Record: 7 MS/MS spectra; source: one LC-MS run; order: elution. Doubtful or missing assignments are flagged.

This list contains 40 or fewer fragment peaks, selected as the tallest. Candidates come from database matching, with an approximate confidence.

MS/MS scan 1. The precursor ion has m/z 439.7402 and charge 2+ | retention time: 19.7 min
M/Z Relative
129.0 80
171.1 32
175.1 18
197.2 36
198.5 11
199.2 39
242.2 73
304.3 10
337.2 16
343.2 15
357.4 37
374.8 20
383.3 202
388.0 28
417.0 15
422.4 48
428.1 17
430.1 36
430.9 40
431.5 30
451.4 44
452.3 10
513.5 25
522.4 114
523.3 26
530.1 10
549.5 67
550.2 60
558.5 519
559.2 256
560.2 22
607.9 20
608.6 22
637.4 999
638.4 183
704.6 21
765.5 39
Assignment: IKDAFER - 99%
Annotation: y2+ = 304.3, y3+ = 451.4, y4+ = 522.4, y5+ = 637.4, y6+ = 765.5, y6++ = 383.3, b2+ = 242.2, b3+ = 357.4, b6+ = 704.6, parent-H2O++ = 430.9, y3+ 13C = 452.3, y4+ 13C = 523.3, y5+ 13C = 638.4

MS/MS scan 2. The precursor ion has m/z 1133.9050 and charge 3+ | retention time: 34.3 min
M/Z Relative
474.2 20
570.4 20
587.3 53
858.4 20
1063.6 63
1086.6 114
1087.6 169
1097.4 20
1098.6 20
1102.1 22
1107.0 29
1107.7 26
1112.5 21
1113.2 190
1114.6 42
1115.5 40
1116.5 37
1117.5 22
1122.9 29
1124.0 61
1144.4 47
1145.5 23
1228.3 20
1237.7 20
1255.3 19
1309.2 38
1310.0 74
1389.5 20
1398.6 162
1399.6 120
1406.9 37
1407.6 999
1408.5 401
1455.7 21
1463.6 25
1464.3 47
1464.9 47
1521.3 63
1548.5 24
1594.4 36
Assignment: NVM[Oxidation]LLPVGSADDGAHSQNEKLNRLNYIEGTK - 60%; other - 40%
Annotation: y19++ = 1086.6, y20++ = 1144.4, y24++ = 1309.2, y26++ = 1407.6, y27++ = 1463.6, b4+ = 474.2, b5+ = 587.3, b11+ = 1113.2, b28++ = 1548.5, b5-NH3+ = 570.4, y26-H2O++ or y26-NH3++ = 1398.6

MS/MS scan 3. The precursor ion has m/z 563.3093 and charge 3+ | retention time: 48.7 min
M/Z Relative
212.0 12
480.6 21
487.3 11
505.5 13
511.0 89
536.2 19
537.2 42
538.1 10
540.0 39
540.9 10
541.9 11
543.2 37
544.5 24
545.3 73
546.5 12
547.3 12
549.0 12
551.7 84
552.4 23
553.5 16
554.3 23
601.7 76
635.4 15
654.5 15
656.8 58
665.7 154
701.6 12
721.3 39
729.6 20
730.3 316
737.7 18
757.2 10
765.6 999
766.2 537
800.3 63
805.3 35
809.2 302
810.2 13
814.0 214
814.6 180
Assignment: ASAEQIEEEVTKLLK - 99%
Annotation: y8++ = 480.6, y10++ = 601.7, y11++ = 665.7, y12++ = 730.3, y13++ = 765.6, y13+++ = 511.0, y14++ = 809.2, y14+++ = 540.0

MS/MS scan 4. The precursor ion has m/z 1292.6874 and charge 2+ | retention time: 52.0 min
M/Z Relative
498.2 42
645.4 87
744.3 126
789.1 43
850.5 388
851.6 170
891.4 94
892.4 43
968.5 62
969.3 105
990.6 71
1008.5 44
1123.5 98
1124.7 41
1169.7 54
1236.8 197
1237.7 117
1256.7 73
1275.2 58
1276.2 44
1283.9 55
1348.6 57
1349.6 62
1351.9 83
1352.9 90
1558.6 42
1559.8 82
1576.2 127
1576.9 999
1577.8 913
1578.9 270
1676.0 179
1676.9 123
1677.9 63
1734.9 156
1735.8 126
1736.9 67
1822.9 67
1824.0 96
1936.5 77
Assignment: FVSISDLFVPKDLGTDSQIFISR - 90%
Annotation: y7+ = 850.5, y10+ = 1123.5, y11+ = 1236.8, y12+ = 1351.9, y14+ = 1576.9, y14++ = 789.1, y15+ = 1676.0, y16+ = 1822.9, y17++ = 968.5, y21++ = 1169.7, b9+ = 1008.5, b12+ = 1348.6, b16+ = 1734.9, y14-NH3+ = 1559.8, b7-H2O+ = 744.3, b8-H2O+ = 891.4, b9-H2O+ = 990.6, parent-H2O++ = 1283.9, y7+ 13C = 851.6, b8-H2O+ 13C = 892.4, y10+ 13C = 1124.7, y11+ 13C = 1237.7, y14+ 13C = 1577.8, y15+ 13C = 1676.9, b16+ 13C = 1735.8

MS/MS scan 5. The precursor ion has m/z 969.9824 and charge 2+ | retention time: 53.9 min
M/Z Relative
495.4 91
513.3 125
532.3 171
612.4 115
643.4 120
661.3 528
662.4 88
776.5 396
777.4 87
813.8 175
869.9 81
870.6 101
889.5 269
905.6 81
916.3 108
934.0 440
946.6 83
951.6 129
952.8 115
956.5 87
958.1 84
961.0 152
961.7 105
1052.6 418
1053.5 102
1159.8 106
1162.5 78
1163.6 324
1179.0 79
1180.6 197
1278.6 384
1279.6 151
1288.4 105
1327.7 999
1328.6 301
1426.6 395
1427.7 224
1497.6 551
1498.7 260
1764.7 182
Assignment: [Acetyl]-SALKAVFQYIDENQDR - 99%
Annotation: y4+ = 532.3, y5+ = 661.3, y6+ = 776.5, y7+ = 889.5, y8+ = 1052.6, y9+ = 1180.6, y10+ = 1327.7, y11+ = 1426.6, y12+ = 1497.6, y13++ = 813.8, y15++ = 905.6, b5+ = 513.3, b6+ = 612.4, b10+ = 1163.6, b11+ = 1278.6, b15+ = 1764.7, y5-H2O+ = 643.4, y9-H2O+ = 1162.5, b5-H2O+ = 495.4, parent-H2O++ = 961.0, y5+ 13C = 662.4, y6+ 13C = 777.4, y8+ 13C = 1053.5, b11+ 13C = 1279.6, y10+ 13C = 1328.6, y11+ 13C = 1427.7, y12+ 13C = 1498.7

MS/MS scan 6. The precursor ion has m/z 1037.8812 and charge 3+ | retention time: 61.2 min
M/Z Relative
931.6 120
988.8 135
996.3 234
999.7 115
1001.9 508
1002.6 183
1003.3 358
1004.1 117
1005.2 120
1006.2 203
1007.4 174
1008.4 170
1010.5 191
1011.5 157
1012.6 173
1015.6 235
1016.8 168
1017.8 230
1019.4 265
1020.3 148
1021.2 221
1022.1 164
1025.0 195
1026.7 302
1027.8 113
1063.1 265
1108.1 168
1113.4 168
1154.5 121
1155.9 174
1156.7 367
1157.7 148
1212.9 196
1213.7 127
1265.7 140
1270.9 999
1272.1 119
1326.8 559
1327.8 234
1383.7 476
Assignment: M[Oxidation]AQLLDLSVDESEAFLSNLVVNKTIFAK - 90%
Annotation: y19++ = 1063.1, y22++ = 1212.9, y24++ = 1326.8, y25++ = 1383.7

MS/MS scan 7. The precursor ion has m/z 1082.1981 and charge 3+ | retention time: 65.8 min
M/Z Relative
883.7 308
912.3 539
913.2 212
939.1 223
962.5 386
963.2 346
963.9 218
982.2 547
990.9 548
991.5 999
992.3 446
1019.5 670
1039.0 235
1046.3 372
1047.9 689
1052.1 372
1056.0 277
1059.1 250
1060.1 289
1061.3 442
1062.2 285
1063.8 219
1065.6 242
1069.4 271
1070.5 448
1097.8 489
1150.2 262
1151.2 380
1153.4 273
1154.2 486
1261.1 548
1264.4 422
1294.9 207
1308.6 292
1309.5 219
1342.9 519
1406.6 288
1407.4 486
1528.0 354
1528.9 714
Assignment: [Acetyl]-M[Oxidation]NEEYDVIVLGTGLTEC[Carbamidomethyl]ILSGIM[Oxidation]SVNGKK - 90%
Annotation: y16++ = 883.7, y18++ = 962.5, y19++ = 990.9, y22++ = 1153.4, y24++ = 1261.1, y26++ = 1406.6, y28++ = 1528.0, b7+ = 939.1, b8+ = 1052.1, b9+ = 1151.2, b10+ = 1264.4, y17++ or b16++ = 912.3

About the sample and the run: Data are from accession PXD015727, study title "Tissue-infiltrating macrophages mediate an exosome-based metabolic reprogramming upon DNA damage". Source species: Mus musculus. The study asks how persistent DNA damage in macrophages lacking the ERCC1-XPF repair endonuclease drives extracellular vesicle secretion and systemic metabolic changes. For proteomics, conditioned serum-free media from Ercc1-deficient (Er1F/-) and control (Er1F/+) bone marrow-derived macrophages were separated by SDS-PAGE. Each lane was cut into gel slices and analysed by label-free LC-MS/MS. Sample details: run type: fraction series; material: bone marrow-derived macrophage conditioned medium; medium: serum-free medium; time: 24 hours culture; extract: SDS-PAGE gel slices, in-gel trypsin digest. Digested with trypsin. For these measurements the instrument was LTQ Orbitrap. Expect fragment mass errors of up to 0.5 m/z.